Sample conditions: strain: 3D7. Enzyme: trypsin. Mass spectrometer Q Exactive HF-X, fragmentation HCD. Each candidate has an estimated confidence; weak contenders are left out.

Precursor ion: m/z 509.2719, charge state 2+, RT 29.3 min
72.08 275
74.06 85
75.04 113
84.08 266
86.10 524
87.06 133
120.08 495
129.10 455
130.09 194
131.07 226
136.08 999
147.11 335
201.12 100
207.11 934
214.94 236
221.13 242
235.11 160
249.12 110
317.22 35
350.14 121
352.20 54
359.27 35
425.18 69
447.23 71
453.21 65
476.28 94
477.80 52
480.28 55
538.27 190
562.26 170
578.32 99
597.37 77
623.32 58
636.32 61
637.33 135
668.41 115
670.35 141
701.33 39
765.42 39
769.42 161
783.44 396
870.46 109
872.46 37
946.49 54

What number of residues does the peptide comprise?
9 residues in total.

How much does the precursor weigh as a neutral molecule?
The calculation (m/z − 1.00728) × 2 returns 1016.529 Da.

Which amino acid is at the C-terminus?
Lysine, K.

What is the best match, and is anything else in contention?
FTVDTHVAK (prob. 99%)

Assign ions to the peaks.
immonium V (72.08), immonium T (74.06), immonium K-NH3 (84.08), immonium F (120.08), y1-H2O (129.10), y1-NH3 (130.09), y1 (147.11), y2-NH3 (201.12), a2 (221.13), b2 (249.12), y3 (317.22), internal VDTH (453.21), y6 (670.35), b6 (701.33), y7 (769.42), y8 (870.46)